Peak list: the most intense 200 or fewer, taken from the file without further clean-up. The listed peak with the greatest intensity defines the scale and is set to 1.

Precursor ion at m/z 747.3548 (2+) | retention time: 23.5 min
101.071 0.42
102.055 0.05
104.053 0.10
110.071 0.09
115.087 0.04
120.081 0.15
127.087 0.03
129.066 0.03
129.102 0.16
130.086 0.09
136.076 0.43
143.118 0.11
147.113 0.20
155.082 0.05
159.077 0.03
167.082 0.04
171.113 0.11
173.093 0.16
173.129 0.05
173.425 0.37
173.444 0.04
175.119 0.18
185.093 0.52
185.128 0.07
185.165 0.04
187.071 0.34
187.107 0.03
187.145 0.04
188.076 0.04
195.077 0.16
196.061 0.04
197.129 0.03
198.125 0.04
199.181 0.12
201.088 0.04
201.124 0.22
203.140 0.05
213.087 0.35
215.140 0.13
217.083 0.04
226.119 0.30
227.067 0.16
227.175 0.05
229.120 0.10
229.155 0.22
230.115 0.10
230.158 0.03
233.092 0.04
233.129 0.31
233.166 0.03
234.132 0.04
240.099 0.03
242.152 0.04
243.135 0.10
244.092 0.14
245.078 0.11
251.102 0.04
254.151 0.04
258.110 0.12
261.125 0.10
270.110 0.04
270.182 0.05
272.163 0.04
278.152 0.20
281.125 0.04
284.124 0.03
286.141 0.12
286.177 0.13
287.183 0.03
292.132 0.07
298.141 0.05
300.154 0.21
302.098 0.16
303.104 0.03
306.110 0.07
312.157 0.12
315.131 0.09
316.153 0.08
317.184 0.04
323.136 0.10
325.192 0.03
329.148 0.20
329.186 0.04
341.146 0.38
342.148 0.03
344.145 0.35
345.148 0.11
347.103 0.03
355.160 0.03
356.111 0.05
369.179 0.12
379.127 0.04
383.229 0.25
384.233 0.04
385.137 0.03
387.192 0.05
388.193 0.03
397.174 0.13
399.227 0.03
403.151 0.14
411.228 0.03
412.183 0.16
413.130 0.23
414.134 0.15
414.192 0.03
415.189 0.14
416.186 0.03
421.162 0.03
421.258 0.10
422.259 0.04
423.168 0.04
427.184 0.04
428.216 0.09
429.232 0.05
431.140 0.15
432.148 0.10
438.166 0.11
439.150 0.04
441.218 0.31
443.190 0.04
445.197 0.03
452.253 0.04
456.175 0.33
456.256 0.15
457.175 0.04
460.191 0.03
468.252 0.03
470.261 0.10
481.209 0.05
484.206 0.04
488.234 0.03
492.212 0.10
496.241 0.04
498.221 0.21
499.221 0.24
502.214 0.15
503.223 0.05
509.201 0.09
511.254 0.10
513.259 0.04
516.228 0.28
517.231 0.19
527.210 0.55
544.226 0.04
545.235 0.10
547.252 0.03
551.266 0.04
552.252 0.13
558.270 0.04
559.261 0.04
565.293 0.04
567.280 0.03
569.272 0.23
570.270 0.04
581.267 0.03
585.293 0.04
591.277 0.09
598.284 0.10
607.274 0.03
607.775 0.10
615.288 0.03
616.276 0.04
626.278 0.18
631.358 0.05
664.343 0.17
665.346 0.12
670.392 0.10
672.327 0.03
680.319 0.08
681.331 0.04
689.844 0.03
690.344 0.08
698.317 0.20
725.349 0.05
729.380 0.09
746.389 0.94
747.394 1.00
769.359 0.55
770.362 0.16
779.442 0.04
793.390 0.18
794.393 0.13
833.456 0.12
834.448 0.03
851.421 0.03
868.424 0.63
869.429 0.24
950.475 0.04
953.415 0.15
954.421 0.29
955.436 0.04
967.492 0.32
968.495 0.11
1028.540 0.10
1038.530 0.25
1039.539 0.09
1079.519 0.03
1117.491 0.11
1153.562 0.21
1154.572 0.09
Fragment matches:
147.113,y1 +K
278.152,y2 +M
441.218,y3 +Y
569.272,y4 +Q
698.317,y5 +E
769.359,y6 +A
868.424,y7 +V
967.492,y8 +V
1038.530,y9 +A
1153.562,y10 +D
689.844,y12++ +PQ
213.087,b2 +DP
341.146,b3 +Q
456.175,b4 +D
527.210,b5 +A
626.278,b6 +V
725.349,b7 +V
129.102,y1-H2O
130.086,y1-NH3
261.125,y2-NH3
551.266,y4-H2O
552.252,y4-NH3
680.319,y5-H2O
950.475,y8-NH3
511.254,y9-NH3++
681.331,y12-NH3++
195.077,b2-H2O
323.136,b3-H2O
438.166,b4-H2O
439.150,b4-NH3
509.201,b5-H2O
185.093,a2
598.284,a6
270.182,internal AVV
286.141,internal DAV
300.154,internal VAE
315.131,internal QDA
329.148,internal AEQ
399.227,internal VVAE
412.183,internal PQDA
423.168,internal QYM
428.216,internal VAEQ
492.212,internal AEQY
101.071,Imm-Q
102.055,Imm-E
104.053,Imm-M
136.076,Imm-Y
342.148,b3 isotope
457.175,b4 isotope
570.270,y4 isotope
770.362,y6 isotope
869.429,y7 isotope
968.495,y8 isotope
1039.539,y9 isotope
1154.572,y10 isotope
Candidates, best first: {"DPQDAVVAEQYMK": 0.99}
PTMs: none
Chemical formula: C64H100N16O23S
Error: +5.5 ppm
Cleavages seen: 12 of 12
Organism: Arabidopsis thaliana
Observed mass: 1492.695 Da
Order not shown by the fragments: none

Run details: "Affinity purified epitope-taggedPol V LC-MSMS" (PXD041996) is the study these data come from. Sample: Arabidopsis thaliana. Anti-FLAG affinity purification of Pol V from T87 cells, anion exchange, filter-aided urea/IAA processing, trypsin digestion; C18 nanoLC 60 min gradient, Q Exactive data-dependent top 10 HCD. Experimental condition: strain: T87 cell line; material: cultured cells; genotype: stably expressing 3xFLAG-10xHis-NRPE1 and GFP; extract: anti-FLAG affinity purified Pol V complex; medium: JPL3 medium. Cleavage enzyme: trypsin. Spectra were acquired by HCD fragmentation; the instrument was Q Exactive.